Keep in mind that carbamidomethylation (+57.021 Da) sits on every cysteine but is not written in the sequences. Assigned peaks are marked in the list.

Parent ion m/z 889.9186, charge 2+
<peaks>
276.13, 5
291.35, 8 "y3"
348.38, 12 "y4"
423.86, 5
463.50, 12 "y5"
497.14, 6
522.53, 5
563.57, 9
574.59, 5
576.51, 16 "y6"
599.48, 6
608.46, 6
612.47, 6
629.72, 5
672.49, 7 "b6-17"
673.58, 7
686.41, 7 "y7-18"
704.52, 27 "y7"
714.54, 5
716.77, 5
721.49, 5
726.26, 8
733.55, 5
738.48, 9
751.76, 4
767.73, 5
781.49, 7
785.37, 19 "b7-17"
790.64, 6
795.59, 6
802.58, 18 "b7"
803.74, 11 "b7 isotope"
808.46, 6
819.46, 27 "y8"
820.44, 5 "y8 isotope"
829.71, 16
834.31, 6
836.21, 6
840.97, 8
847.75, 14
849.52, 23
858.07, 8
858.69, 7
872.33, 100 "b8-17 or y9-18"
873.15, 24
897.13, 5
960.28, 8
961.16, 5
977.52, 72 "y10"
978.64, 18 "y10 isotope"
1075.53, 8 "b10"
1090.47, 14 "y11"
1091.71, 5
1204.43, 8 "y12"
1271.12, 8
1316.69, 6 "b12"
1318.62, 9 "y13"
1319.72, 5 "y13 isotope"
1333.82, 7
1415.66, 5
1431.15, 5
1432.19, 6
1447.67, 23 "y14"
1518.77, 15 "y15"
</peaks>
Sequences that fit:
1. M(ox)LAENNLSADQIDGSGK, 0.50
2. M(ox)LAENNLSADQLDGSGK, 0.50

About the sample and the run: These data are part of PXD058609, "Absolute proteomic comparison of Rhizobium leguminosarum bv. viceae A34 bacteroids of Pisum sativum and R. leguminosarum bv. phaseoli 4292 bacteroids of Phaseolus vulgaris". Bacteroid proteomes of near isogenic Rhizobium leguminosarum strains were compared between pea nodules (bv. viciae A34) and common bean nodules (bv. phaseoli 4292). Absolute protein abundance was measured with a Hi3 spike-in standard, using three biological replicates each run three times. The peptides come from proteins digested with trypsin. The measurements used LTQ Orbitrap as the mass spectrometer and CID for fragmentation. Fragment m/z values are accurate only to about 0.5.